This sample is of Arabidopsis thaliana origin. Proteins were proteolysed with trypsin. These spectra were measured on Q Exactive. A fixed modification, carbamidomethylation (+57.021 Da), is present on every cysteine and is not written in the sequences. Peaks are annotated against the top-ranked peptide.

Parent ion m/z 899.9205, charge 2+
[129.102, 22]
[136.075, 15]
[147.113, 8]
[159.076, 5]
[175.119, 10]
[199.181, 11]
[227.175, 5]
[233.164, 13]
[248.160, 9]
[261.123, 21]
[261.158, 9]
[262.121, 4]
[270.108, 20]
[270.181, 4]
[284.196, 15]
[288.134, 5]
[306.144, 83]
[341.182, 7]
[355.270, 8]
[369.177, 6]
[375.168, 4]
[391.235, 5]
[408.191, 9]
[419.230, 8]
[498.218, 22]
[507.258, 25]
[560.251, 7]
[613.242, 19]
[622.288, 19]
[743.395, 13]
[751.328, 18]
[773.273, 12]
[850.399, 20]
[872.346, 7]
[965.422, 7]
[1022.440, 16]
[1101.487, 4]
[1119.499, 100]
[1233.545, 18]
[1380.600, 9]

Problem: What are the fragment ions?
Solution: {"y1 +K": 147.113, "y2 +T": 248.160, "y4 +CV": 507.258, "y5 +D": 622.288, "y6 +E": 751.328, "y7 +V": 850.399, "y8 +D": 965.422, "y9 +G": 1022.440, "y10 +P": 1119.499, "y10++": 560.251, "y11 +N": 1233.545, "y12 +F": 1380.600, "b2 +TG": 159.076, "b3 +F": 306.144, "b4 +L": 419.230, "y1-H2O": 129.102, "y10-H2O": 1101.487, "b3-H2O": 288.134, "a4": 391.235, "internal FL-CO": 233.164, "internal FL": 261.158, "internal FN": 262.121, "internal PGD": 270.108, "internal PGDV": 369.177, "internal PGDVE": 498.218, "internal PGDVED": 613.242}

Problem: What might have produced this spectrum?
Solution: {"TGFLFNPGDVEDCVTK": "99%"}

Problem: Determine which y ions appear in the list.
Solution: y1, y2, y4, y5, y6, y7, y8, y9, y10, y11 and y12.

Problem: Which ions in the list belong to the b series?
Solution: b2, b3 and b4.

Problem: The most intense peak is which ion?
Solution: m/z 1119.499 is assigned as y10, that is, the last 10 residues (PGDVEDCVTK), charge 1+.